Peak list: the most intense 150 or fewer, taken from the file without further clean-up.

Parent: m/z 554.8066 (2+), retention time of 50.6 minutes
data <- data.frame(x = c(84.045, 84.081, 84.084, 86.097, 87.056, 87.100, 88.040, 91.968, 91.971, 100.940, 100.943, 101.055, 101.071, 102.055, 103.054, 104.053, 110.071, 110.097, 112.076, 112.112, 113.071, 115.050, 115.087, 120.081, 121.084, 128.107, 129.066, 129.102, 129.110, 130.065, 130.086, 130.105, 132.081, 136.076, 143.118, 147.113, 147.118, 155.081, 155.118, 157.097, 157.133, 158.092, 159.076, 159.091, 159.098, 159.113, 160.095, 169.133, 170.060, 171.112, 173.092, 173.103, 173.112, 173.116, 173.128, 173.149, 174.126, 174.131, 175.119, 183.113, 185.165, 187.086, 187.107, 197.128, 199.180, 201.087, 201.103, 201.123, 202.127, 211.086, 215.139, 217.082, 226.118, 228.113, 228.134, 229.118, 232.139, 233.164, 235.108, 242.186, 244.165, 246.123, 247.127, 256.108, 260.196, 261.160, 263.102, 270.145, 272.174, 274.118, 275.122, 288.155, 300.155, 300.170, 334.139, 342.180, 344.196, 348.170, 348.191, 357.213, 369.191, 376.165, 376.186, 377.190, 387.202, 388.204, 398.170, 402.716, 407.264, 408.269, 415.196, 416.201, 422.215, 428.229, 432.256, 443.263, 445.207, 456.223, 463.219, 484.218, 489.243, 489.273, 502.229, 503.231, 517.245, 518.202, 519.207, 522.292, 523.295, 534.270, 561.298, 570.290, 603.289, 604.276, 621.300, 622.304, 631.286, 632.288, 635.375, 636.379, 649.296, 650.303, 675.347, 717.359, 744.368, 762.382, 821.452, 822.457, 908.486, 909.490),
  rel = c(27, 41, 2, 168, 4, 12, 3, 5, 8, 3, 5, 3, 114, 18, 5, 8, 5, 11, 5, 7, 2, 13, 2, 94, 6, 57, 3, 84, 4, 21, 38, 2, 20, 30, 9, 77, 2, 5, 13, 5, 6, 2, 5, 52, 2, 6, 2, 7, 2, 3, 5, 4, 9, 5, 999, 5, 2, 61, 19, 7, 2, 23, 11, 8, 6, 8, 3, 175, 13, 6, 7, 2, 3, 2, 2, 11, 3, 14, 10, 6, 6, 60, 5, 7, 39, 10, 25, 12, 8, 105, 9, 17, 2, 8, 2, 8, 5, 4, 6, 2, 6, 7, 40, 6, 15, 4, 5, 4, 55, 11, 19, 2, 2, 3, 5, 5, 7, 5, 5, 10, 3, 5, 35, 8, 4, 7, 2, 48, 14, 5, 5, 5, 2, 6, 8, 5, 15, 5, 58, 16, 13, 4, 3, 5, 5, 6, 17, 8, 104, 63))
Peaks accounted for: a2 = 173.128; b2 = 201.123; L/I immonium = 86.097; int(SW) = 274.118; y7 = 908.486; F immonium = 120.081; y1-H2O = 129.102; y1 = 147.113; y7 M+1 = 909.490; a2 M+1 = 174.131; int(SW-CO) = 246.123; y5 = 635.375; y3 = 407.264; W immonium = 159.091; y4 = 522.292; K-NH3 immonium = 84.081; int(LDF) = 376.186; y2 = 260.196; y1-NH3 = 130.086; int(SWLD) = 502.229; int(DF) = 263.102; int(WLD) = 415.196; b3 = 288.155; y6 = 821.452; y5 M+1 = 636.379; int(SWL) = 387.202; y4 M+1 = 523.295; int(FL-CO) = 233.164; b2 M+1 = 202.127; b3-H2O = 270.145; L/I immonium M+1 = 87.100; int(LD) = 229.118; y3 M+1 = 408.269; int(VS) = 187.107; int(DF-CO) = 235.108; int(FL) = 261.160; int(SW) M+1 = 275.122; int(WL) = 300.170; int(SWLD) M+1 = 503.231; y6 M+1 = 822.457; int(WL-CO) = 272.174; b2-H2O = 183.113; int(SW-H2O) = 256.108; F immonium M+1 = 121.084; int(LDF) M+1 = 377.190; y2-H2O = 242.186; int(SWL-H2O) = 369.191; int(VS-CO) = 159.113; int(SW-CO) M+1 = 247.127; b4-H2O = 456.223; int(LDFL) = 489.273; int(SWL) M+1 = 388.204; y6-NH3 2+ = 402.716; D immonium = 88.040; W immonium M+1 = 160.095; int(WLD) M+1 = 416.201
Best hit: TVSWLDFLK
Confidence: high, 99%
Modified residues: none
Calculated mass: 1107.5964 Da
Error: +2.0 ppm
Observed mass: 1107.599 Da
Order taken from the database: T1-V2

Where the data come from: Digestion enzyme: trypsin. Instrument and fragmentation method: Q Exactive, HCD.